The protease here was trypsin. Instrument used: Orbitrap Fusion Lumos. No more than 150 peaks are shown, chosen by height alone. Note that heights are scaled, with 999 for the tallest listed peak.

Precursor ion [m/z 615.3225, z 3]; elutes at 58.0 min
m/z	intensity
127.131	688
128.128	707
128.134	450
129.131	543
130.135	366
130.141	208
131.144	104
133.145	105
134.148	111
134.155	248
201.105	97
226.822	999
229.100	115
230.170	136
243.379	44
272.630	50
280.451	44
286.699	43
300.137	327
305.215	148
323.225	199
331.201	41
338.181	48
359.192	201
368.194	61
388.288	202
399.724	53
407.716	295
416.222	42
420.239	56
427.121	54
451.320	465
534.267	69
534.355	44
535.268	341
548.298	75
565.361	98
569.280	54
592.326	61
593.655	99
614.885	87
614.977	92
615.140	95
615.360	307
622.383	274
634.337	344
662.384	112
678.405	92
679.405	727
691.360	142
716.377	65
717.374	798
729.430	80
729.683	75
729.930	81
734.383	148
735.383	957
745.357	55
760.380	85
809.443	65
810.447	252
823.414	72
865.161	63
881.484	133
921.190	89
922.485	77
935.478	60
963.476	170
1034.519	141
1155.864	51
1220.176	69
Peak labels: 735.383 is b4, 717.374 is b4-H2O, 679.405 is y4, 128.128 is tag reporter, 127.131 is tag reporter, 129.131 is tag reporter, 451.320 is y1, 128.134 is tag reporter, 130.135 is tag reporter, 634.337 is b3, 535.268 is b2, 300.137 is internal PMA, 622.383 is y3, 810.447 is y5, 134.155 is tag reporter, 130.141 is tag reporter, 963.476 is b6, 305.215 is cleaved tag, 1034.519 is b7, 881.484 is y6, 229.100 is internal PM, 662.384 is y4-NH3, 134.148 is tag reporter, 133.145 is tag reporter, 131.144 is tag reporter, 565.361 is y2, 201.105 is internal PM-CO, 922.485 is prec(2+), 935.478 is a6, 420.239 is b1
Candidate: [+304.2071]-DDVTPMAMGGNK[+304.2071]
ID confidence: 0.99
Theoretical neutral mass: 1842.9465 Da | Explained intensity: 66% | Backbone bonds with an ion: 10 of 11 | Measured neutral mass: 1842.946 Da | Order not fixed by the main ion series: P5-M6